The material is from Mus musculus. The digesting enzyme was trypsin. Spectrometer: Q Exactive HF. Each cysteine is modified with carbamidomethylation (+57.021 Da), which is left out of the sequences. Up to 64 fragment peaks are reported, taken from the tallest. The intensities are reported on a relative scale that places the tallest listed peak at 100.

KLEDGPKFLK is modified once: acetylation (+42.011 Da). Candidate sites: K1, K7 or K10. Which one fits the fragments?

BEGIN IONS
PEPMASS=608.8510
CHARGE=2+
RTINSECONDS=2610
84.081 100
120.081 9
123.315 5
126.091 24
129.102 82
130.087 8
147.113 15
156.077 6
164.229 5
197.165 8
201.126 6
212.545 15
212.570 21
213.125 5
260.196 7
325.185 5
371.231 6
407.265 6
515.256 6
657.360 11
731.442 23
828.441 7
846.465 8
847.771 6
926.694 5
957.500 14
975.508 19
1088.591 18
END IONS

y1 at 147.113, y2 at 260.196 and y3 at 407.265 can be explained by K7 but not by K10. For y6 at 731.442, y8 at 975.508 and y9 at 1088.591, K7 gives a match and placement on K1 gives none. So it is K7: KLEDGPK[Acetyl]FLK.

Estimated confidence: confident
Interpreted peaks:
mz,ion
84.081,immonium K-NH3
120.081,immonium F
126.091,immonium K(ac)-NH3
129.102,y1-H2O
130.087,y1-NH3
147.113,y1
260.196,y2
325.185,int(GPK[Acetyl])
371.231,b3
407.265,y3
731.442,y6
846.465,y7
957.500,b8
975.508,y8
1088.591,y9